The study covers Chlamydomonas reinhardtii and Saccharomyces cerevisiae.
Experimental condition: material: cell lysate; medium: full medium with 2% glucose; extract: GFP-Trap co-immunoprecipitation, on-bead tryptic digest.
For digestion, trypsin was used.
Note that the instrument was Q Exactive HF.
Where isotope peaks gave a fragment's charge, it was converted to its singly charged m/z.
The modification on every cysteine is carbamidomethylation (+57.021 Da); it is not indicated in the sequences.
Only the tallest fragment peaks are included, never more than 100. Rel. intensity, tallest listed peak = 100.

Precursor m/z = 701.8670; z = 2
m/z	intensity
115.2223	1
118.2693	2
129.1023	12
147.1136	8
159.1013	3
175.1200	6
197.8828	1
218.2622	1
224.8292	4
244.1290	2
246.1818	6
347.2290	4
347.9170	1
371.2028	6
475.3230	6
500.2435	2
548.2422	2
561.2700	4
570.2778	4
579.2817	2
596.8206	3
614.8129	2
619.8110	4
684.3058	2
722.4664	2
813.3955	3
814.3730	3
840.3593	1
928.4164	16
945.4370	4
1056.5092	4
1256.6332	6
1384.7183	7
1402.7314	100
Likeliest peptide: RVDEGGAQDKTVK 0.99
PTMs: none
Formula: C57H99N19O22
Mass error: -1.3 ppm
Intensity explained: 79%
Cleavages seen: 7 of 12
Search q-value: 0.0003
Neutral mass: 1401.719 Da
Residues the ladder does not order: R1-D3, G5-Q8
Explained peaks: y1-H2O 129.1023; y1 147.1136; y2 246.1818; y3 347.2290; b3 371.2028; y4 475.3230; b4 500.2435; b11-H2O^2 570.2778; b11^2 579.2817; y12-H2O^2 614.8129; b12-H2O^2 619.8110; b8 813.3955; b9 928.4164; b10 1056.5092; b12 1256.6332; p 1402.7314